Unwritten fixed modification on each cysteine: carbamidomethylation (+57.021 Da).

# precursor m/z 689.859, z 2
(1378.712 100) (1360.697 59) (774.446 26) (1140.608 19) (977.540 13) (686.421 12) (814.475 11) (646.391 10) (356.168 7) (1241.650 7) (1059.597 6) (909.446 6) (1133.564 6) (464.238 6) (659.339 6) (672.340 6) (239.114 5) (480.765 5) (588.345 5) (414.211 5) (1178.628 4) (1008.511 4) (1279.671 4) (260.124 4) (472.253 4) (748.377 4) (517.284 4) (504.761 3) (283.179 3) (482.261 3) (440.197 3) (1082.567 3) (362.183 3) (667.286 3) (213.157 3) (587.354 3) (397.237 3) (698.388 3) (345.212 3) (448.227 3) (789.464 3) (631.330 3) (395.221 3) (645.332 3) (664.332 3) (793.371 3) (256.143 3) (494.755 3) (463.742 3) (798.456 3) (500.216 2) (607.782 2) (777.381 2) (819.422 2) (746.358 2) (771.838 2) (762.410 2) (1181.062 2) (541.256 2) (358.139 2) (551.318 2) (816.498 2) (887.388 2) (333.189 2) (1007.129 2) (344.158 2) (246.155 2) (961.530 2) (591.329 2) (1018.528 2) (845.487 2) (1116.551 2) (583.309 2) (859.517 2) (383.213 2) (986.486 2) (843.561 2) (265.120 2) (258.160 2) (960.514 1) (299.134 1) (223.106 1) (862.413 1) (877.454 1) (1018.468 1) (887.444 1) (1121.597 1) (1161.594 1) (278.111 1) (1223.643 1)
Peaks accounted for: 239.114 b2 | 246.155 y2 | 344.158 y3-NH3 | 480.765 y8-NH3++ | 587.354 y5 | 686.421 y6 | 814.475 y7 | 887.444 b7-H2O | 960.514 y8-NH3 | 977.540 y8 | 1018.528 b8 | 1116.551 b9-NH3 | 1133.564 b9 | 1140.608 y9 | 1223.643 y10-H2O | 1241.650 y10 | 1378.712 precursor
Interpretation: HTYYQVLIDAR
Confidence: 99%
Alternative assignments: none in contention
Modified residues: none; Elemental formula: C63H95N17O18; Matched intensity: 39%; Neutral mass: 1377.703 Da; Order taken from the database: A10-R11

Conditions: Organism: Mus musculus. Recorded for this sample: treatment: proximity-dependent biotinylation of Lima1 interactors; extract: anti-biotin antibody enrichment of biotinylated peptides. Digest: trypsin. Source instrument: timsTOF Pro. Multiply charged fragments may be listed at their singly charged m/z, since the data were charge-deconvoluted.